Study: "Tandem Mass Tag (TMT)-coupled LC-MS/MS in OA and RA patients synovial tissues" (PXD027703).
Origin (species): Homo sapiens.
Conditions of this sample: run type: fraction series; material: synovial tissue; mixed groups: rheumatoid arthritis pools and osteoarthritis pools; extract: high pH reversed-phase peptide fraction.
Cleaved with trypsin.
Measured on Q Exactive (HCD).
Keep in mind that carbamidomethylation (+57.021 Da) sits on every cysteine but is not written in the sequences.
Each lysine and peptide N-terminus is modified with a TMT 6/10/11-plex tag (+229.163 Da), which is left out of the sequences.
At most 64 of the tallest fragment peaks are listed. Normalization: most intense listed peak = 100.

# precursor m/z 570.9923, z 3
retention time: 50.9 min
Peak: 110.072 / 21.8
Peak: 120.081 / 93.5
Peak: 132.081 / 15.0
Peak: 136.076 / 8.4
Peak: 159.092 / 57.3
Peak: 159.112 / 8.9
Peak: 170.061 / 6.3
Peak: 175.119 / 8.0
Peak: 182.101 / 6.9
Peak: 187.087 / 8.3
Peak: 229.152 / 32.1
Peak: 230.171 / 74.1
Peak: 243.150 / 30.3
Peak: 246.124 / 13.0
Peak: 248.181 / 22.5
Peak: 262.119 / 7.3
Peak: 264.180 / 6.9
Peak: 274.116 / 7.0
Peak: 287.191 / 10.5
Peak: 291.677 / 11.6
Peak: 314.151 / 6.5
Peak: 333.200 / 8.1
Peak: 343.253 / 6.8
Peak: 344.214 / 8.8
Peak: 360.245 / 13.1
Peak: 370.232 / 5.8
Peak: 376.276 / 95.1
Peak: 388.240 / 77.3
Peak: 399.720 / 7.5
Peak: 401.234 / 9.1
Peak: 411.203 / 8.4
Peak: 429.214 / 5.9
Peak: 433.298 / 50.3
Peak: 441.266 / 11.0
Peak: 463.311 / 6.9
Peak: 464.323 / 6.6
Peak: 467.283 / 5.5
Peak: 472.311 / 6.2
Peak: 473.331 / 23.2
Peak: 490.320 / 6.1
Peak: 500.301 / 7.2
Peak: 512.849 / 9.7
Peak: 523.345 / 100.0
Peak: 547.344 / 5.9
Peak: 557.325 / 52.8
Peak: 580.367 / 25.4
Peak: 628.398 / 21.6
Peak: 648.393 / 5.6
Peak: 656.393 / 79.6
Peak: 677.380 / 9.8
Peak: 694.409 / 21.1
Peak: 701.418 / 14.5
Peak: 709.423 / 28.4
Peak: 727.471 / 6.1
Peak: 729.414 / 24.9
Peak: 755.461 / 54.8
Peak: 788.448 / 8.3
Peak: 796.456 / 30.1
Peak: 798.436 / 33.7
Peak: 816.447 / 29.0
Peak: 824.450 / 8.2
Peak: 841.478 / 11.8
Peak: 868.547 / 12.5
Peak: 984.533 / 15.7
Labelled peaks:
  376.276 y1
  523.345 y2
  709.423 y3
  796.456 y4
  287.191 b1
  388.240 b2
  729.414 b5
  816.447 b6
  370.232 b2-H2O
  467.283 b3-H2O
  798.436 b6-H2O
  984.533 b8-H2O
  360.245 a2
  701.418 a5
  788.448 a6
  246.124 internal SW-CO
  274.116 internal SW
  429.214 internal PPFS
  120.081 F immonium
  159.092 W immonium
  230.171 tag ion
Peptide: GTPPFSVSWFK
How sure: very strong
PTMs: only the fixed ones; Molecular formula: C78[13C]8H125N15[15N]2O19; Calculated monoisotopic mass: 1709.9547 Da; Error: +0.2 ppm; Bond coverage: 8 of 10; Protein match: Titin (TTN, Q8WZ42); Position in protein: 8727-8737; Order not fixed by the main ion series: P3-F5
Another precursor seems to contribute: GNVGVVLFNFGK, charge 3, m/z 570.34; its peaks: b2 401.234, y2 433.298, b3 500.301, b4 557.325, y3 580.367, b5 656.393, y4 694.409, b6 755.461, y5 841.478, b7 868.547